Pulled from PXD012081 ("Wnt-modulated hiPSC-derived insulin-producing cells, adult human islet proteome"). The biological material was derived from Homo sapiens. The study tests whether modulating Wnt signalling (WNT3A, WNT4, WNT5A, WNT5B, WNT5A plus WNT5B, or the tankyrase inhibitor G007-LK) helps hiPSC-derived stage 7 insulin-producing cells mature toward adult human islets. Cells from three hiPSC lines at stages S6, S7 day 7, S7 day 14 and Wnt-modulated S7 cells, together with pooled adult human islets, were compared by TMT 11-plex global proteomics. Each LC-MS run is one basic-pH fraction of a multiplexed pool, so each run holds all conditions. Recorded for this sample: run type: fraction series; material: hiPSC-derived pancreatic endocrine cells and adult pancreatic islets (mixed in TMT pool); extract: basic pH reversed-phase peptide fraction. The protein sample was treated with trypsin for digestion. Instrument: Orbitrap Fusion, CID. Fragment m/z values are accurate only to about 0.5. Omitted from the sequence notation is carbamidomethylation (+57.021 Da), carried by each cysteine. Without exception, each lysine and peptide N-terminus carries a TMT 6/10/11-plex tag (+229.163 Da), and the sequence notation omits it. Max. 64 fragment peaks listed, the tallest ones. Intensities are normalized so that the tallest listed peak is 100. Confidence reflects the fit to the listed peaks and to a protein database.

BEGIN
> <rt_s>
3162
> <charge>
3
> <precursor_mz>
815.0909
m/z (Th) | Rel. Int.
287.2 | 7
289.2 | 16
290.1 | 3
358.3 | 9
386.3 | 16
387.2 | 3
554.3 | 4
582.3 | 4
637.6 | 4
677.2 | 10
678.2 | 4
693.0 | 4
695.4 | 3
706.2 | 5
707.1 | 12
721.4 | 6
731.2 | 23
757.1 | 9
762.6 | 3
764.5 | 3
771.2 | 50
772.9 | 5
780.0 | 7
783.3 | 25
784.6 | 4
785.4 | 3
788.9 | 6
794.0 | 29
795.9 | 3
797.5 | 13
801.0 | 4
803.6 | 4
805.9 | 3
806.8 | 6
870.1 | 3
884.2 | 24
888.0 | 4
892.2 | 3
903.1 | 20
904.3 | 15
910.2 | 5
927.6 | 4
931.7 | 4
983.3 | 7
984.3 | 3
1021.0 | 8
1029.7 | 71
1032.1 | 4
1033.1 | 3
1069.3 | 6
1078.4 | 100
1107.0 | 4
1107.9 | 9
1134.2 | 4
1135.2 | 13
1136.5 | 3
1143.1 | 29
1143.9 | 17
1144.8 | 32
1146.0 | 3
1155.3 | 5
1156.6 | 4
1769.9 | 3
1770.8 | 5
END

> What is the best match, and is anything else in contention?
GVPVSGQEAKEPESWDGGR
Confidence: 99%

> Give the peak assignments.
b1 (287.2), y3 (289.2), a2 (358.3), b2 (386.3), b2 iso1 (387.2), a4 (554.3), b4 (582.3), y6 (677.2), y6 iso1 (678.2), y10++ (695.4), y11++ (731.2), b11++ (771.2), b13++ (884.2), y14++ (888.0), y8 (903.1), b14++ (927.6), y15++ (931.7), y17++ (1029.7), b16++ (1078.4), b18++ (1135.2)

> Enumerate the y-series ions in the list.
y3, y6, y8, y10, y11, y14, y15 and y17.

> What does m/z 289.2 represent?
At m/z 289.2: y3, corresponding to the last 3 residues (GGR), charge 1+.